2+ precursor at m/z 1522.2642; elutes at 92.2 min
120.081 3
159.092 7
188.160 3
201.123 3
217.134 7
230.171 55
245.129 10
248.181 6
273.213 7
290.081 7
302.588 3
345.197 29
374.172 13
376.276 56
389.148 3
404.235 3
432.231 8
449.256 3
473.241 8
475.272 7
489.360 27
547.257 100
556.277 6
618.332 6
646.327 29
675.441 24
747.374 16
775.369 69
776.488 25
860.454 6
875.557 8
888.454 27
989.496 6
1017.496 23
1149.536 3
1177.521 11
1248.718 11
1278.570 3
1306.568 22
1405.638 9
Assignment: (+229.16)-DSDVELEC(+57.02)EVMGTTPFEVTWLK(+229.16), near certain
Modifications: a TMT 6/10/11-plex tag on the N-terminus, carbamidomethylation on C8 and a TMT 6/10/11-plex tag on K22 | Monoisotopic mass: 3042.4972 Da | Source protein: Titin (Ttn, A2ASS6) | Residues: 5857-5878
Annotation:
m/z 120.08: immonium F
m/z 159.09: immonium W
m/z 201.12: int VT
m/z 217.13: int PF-CO
m/z 230.17: cleaved tag
m/z 245.13: int PF
m/z 290.08: int EC(+57.02)
m/z 345.20: b1
m/z 374.17: int PFE
m/z 376.28: y1
m/z 389.15: int C(+57.02)EV
m/z 404.24: a2
m/z 432.23: b2
m/z 473.24: int PFEV
m/z 489.36: y2
m/z 547.26: b3
m/z 618.33: a4
m/z 646.33: b4
m/z 675.44: y3
m/z 747.37: a5
m/z 775.37: b5
m/z 776.49: y4
m/z 860.45: a6
m/z 875.56: y5
m/z 888.45: b6
m/z 989.50: a7
m/z 1017.50: b7
m/z 1149.54: a8
m/z 1177.52: b8
m/z 1248.72: y8
m/z 1278.57: a9
m/z 1306.57: b9
m/z 1405.64: b10

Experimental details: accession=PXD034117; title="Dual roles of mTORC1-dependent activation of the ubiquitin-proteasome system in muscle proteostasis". Organism(s): Mus musculus. Sample details: material: skeletal muscle. Protease used: trypsin. Mass spectrometer: Q Exactive HF.